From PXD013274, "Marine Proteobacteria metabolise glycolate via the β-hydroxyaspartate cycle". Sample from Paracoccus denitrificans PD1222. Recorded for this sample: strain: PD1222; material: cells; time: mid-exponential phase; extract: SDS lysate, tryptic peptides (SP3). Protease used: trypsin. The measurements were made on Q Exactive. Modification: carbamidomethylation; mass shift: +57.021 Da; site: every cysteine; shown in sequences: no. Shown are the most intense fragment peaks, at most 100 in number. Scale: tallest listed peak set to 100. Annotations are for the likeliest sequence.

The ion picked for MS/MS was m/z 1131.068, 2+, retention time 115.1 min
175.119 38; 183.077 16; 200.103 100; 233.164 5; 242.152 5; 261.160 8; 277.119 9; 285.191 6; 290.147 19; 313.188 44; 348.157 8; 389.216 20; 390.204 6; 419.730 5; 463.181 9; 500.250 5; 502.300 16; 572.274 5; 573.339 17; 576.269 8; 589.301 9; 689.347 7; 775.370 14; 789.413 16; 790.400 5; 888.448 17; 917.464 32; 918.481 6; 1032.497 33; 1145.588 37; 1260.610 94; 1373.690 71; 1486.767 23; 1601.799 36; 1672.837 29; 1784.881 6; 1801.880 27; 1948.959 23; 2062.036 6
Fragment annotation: 175.119 = y1, 183.077 = b2-NH3, 200.103 = b2, 233.164 = int. IF-CO, 242.152 = int. QI, 261.160 = int. IF, 277.119 = int. FE, 285.191 = a3, 290.147 = y2, 313.188 = b3, 348.157 = int. FEA, 389.216 = y3, 390.204 = int. IFE, 463.181 = int. FEAD, 502.300 = y4, 572.274 = b5-NH3, 573.339 = y5, 589.301 = b5, 775.370 = b7, 789.413 = y7, 888.448 = b8, 917.464 = y8, 1032.497 = y9, 1145.588 = y10, 1260.610 = y11, 1373.690 = y12, 1486.767 = y13, 1601.799 = y14, 1672.837 = y15, 1784.881 = y16-NH3, 1801.880 = y16, 1948.959 = y17, 2062.036 = y18
Call: AQIFEADLLDLDQSEALVDR - 0.99
Calculated monoisotopic mass: 2260.1223 Da
Intensity explained: 96%
Bonds covered: 17 of 19
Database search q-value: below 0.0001
Taxon: Paracoccus denitrificans
Measured neutral mass: 2260.121 Da
Residues whose order the peaks leave open: A1-Q2, S14-E15